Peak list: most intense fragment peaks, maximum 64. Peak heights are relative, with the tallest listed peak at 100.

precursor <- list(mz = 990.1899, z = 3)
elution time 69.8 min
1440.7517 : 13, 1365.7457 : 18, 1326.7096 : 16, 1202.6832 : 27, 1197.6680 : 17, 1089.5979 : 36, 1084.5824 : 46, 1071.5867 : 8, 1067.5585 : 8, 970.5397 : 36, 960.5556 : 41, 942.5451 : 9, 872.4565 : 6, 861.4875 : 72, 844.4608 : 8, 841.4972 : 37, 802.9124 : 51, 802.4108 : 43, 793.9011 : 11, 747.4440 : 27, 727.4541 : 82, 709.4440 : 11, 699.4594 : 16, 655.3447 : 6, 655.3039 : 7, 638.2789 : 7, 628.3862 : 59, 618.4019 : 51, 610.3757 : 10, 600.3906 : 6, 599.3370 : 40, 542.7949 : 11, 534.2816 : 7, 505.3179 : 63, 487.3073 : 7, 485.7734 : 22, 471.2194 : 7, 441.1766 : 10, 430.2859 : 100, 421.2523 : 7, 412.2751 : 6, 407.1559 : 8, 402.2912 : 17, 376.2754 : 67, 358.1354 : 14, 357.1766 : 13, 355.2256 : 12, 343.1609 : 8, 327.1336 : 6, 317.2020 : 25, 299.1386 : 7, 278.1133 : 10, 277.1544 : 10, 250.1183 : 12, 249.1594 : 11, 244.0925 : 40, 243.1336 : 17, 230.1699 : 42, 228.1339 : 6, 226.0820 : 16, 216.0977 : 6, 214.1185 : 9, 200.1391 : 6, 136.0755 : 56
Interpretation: [TMT6plex]-SIPTVNENLENYYLEVNELEK[TMT6plex]
P(correct): 0.99
Not ruled out: nothing close
Modifications: a TMT 6/10/11-plex tag on the N-terminus and a TMT 6/10/11-plex tag on K21; Elemental formula: C127[13C]8H212N28[15N]2O44; Monoisotopic mass: 2967.5483 Da; Share of listed intensity explained: 85%; Cleavages seen: 19 of 20; Measured neutral mass: 2967.548 Da; Residues the ladder does not order: P3-T4
Explained peaks: 430.2859 is b2, 727.4541 is b5, 861.4875 is y5, 376.2754 is y1, 505.3179 is y2, 628.3862 is b4, 136.0755 is imm. Y, 618.4019 is y3, 1084.5824 is b8, 230.1699 is cleaved tag, 960.5556 is y6, 244.0925 is NE internal, 841.4972 is b6, 1089.5979 is y7, 970.5397 is b7, 1202.6832 is y8, 747.4440 is y4, 317.2020 is b1, 1365.7457 is y9, 402.2912 is a2, 1197.6680 is b9, 243.1336 is LE internal, 1326.7096 is b10, 226.0820 is NE-H2O internal, 699.4594 is a5, 358.1354 is NEN internal, 1440.7517 is b11, 357.1766 is ENL internal, 250.1183 is NY-CO internal, 709.4440 is b5-H2O, 249.1594 is YL-CO internal, 610.3757 is b4-H2O, 277.1544 is YL internal, 441.1766 is NYY internal, 278.1133 is NY internal, 214.1185 is VN internal, 942.5451 is y6-H2O, 1071.5867 is y7-H2O, 343.1609 is VNE internal, 1067.5585 is b8-NH3, 844.4608 is y5-NH3, 407.1559 is ENY internal, 299.1386 is YY-CO internal, 655.3039 is PTVNEN internal, 487.3073 is y2-H2O, 471.2194 is NENL internal, 412.2751 is b2-H2O, 600.3906 is y3-H2O, 200.1391 is NL-CO internal, 216.0977 is NE-CO internal, 327.1336 is YY internal, 228.1339 is NL internal

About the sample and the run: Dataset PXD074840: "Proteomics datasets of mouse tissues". Species: Mus musculus. Sample details: strain: C57BL/6N; sex: male and female mixed in TMT set. Cleaved with trypsin. MS2 spectra: HCD, acquired on Orbitrap Exploris 240.